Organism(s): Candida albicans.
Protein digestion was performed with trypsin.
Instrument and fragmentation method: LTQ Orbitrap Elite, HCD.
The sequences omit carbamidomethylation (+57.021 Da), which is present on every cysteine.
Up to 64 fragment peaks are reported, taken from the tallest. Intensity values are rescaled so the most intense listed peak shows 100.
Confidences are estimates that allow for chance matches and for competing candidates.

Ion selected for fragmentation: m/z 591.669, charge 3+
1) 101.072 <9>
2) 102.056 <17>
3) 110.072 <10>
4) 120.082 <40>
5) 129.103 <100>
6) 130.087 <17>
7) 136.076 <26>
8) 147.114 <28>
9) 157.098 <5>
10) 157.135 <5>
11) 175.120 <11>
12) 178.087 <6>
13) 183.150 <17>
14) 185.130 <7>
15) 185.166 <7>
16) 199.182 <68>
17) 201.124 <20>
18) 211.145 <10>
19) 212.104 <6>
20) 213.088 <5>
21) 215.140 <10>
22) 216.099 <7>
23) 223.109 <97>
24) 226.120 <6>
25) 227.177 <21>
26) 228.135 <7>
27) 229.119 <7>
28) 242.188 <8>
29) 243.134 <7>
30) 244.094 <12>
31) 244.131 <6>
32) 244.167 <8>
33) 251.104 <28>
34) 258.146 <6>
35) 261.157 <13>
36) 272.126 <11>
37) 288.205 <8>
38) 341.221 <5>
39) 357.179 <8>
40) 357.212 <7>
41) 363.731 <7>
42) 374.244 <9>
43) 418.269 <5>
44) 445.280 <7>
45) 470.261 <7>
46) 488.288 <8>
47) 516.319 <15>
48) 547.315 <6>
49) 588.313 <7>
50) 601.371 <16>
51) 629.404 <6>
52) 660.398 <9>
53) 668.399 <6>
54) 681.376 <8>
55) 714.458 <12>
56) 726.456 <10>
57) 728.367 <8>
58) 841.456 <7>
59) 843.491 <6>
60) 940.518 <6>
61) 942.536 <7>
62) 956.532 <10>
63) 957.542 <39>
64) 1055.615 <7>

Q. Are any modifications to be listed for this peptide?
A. No, there is none to report.

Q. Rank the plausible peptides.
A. SYEPIKLDTPLAALNK
Estimated probability: 0.99
Other contenders: n/a

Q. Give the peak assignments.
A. 102.056 is Imm-E | 129.103 is y1-H2O | 130.087 is y1-NH3 | 136.076 is Imm-Y | 147.114 is y1 | 223.109 is a2 | 244.131 is y2-NH3 | 251.104 is b2 | 261.157 is y2 | 357.212 is y3-NH3 | 363.731 is y7 2+ | 374.244 is y3 | 445.280 is y4 | 516.319 is y5 | 629.404 is y6 | 668.399 is int(PIKLDT) | 726.456 is y7 | 843.491 is y15 2+ | 942.536 is y9 | 1055.615 is y10
Further peaks fit a co-eluting peptide: LINEILNNIK (2+, m/z 592.36): 227.177 is b2 | 341.221 is b3 | 470.261 is b4 | 488.288 is y4 | 601.371 is y5 | 714.458 is y6 | 957.542 is y8